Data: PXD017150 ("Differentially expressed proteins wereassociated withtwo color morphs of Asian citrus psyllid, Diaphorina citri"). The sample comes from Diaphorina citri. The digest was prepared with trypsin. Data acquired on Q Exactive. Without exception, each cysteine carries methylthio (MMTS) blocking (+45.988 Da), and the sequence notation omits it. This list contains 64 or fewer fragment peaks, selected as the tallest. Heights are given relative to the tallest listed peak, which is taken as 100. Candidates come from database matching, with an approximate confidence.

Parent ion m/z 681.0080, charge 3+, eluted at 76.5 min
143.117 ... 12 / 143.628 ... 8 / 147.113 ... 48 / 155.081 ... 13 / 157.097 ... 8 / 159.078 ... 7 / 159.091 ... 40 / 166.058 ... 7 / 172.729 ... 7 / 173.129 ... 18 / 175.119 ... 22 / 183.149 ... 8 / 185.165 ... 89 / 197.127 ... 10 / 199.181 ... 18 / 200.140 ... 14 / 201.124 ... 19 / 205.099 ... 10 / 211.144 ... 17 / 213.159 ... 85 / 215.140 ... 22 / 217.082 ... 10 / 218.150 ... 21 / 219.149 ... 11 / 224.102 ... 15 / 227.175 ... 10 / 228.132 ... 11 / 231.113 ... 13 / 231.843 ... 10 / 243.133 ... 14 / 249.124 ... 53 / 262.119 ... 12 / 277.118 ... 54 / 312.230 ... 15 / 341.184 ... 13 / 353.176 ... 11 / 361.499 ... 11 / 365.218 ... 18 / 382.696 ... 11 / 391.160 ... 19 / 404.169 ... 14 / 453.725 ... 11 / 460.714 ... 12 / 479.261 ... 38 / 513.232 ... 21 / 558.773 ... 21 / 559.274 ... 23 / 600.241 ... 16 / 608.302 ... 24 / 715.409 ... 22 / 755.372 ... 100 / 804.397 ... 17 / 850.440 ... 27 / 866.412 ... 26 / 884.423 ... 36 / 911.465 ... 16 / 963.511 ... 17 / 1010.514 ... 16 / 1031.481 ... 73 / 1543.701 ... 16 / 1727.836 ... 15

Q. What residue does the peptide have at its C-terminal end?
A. Lysine [K].

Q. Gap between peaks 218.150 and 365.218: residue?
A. The peaks are 147.068 apart, matching phenylalanine (F) with residue mass 147.068.

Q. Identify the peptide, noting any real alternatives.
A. VIVWN(deam)GPSGVFEFENFAK
P(correct): 0.95
Lower-ranked matches: none

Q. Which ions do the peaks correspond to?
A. y1 +K 147.113; y2 +A 218.150; y3 +F 365.218; y4 +N 479.261; y5 +E 608.302; y6 +F 755.372; y7 +E 884.423; y8 +F 1031.481; y14 1543.701; b2 +VI 213.159; b3 +V 312.230; b9 911.465; y2-H2O 200.140; y2-NH3 201.124; y7-H2O 866.412; a2 185.165; internal GP 155.081; internal GV 157.097; internal FE-CO 249.124; internal NF 262.119; internal FE 277.118; internal PSGV 341.184; internal FEN 391.160; W immonium 159.091

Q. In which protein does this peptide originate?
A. Phosphoglycerate kinase (LOC103510946, A0A1S3D5F9), residues 331 to 348.

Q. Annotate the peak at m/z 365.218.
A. The ion y3 accounts for m/z 365.218: the last 3 residues (FAK), charge 1+.